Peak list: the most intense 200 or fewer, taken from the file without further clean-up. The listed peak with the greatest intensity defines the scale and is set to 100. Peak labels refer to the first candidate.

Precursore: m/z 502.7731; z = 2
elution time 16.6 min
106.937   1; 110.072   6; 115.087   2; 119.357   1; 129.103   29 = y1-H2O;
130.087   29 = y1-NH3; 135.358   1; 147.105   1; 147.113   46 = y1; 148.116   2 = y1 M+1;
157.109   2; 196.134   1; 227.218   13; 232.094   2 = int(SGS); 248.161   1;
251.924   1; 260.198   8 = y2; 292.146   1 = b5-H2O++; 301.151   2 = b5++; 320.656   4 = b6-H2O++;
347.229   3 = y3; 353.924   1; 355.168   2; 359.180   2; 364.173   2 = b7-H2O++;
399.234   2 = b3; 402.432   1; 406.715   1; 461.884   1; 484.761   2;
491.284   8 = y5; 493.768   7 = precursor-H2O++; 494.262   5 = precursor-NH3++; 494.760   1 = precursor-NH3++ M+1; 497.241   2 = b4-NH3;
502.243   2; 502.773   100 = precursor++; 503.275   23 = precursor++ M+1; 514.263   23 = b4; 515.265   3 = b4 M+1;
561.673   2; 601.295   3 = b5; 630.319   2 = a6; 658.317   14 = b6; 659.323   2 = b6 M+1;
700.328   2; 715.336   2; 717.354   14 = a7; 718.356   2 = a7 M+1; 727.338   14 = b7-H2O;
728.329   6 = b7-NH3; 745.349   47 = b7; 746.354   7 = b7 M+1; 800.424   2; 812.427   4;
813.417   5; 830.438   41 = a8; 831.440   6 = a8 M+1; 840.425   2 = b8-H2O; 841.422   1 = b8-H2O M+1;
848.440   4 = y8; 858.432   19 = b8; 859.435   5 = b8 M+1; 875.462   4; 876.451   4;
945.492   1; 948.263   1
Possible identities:
1. RLEDSGSLK, 99%
Calculated mass: 1003.5298 Da
Precursor mass error: +1.8 ppm
Intensity explained: 87%
Order not shown by the fragments: L2-E3

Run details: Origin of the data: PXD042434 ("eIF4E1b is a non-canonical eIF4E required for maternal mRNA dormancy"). In terms of species, the sample is from Danio rerio. Anti-GFP agarose immunoprecipitation from oocyte or embryo lysates, on-bead tryptic digestion; nanoLC (PepMap C18, 120 min gradient) on Orbitrap Exploris 480 or Orbitrap Eclipse with FAIMS, data-dependent acquisition. Protease for the digest: trypsin. Method used for fragmentation: HCD.